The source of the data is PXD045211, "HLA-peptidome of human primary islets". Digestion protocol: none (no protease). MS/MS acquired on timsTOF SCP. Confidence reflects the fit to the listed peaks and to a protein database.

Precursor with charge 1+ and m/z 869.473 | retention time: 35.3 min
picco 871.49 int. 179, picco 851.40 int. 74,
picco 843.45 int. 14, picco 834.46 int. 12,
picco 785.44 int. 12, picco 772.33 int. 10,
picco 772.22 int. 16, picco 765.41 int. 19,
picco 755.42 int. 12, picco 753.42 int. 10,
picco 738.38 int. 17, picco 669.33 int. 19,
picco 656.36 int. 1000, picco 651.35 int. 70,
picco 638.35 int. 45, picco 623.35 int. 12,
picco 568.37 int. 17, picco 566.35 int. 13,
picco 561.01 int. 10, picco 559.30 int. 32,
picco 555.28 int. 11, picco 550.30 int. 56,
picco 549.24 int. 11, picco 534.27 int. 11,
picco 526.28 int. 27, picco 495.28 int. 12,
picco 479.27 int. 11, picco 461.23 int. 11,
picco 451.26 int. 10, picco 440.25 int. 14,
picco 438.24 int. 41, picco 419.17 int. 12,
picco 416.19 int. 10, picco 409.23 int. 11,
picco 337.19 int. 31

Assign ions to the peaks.
559.30 y6 | 656.36 y7 +P | 755.42 y8 +V | 479.27 b5 | 550.30 b6 +A | 651.35 b7 +T | 738.38 b8 +S | 638.35 y7-H2O | 451.26 a5 | 623.35 a7 | 337.19 internal PPAA

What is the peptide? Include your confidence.
NVPPAATSL
P(correct): 0.99

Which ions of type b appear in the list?
b5, b6, b7 and b8.